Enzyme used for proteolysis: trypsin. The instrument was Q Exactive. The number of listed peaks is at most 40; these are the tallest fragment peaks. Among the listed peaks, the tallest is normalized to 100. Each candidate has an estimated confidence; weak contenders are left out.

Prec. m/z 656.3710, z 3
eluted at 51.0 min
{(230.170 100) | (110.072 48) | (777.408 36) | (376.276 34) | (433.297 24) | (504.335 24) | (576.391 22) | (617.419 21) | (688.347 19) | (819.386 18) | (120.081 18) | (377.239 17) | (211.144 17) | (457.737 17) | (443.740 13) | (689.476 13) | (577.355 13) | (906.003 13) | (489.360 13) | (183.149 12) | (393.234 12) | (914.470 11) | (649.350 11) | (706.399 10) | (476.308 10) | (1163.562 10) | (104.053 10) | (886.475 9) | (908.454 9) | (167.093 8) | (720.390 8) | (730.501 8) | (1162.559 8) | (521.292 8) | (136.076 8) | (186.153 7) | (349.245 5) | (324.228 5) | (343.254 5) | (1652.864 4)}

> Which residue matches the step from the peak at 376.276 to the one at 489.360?
Gap of 113.084 observed, consistent with residue mass 113.084 for leucine or isoleucine (L/I).

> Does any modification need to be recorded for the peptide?
Yes. Modification list: a TMT 6/10/11-plex tag on the N-terminus and a TMT 6/10/11-plex tag on K13.

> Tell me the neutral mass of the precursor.
(m/z − 1.00728) × 3 = 1966.091 Da.

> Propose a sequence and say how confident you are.
1. (tmt)-FVTESDRDVLSLK(tmt): 90%

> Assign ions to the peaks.
376.276  y1 +K(tmt)
489.360  y2 +L
576.391  y3 +S
689.476  y4 +L
377.239  b1 +(tmt)-F
476.308  b2 +V
577.355  b3 +T
706.399  b4 +E
908.454  b6 +SD
1162.559  b8-NH3
349.245  a1
120.081  imm(F)
230.170  tag ion
1163.562  b8-NH3 13C

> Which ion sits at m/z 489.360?
Assignment for m/z 489.360: y2, i.e. the last 2 residues (LK), charge 1+.

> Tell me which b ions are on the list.
b1, b2, b3, b4 and b6.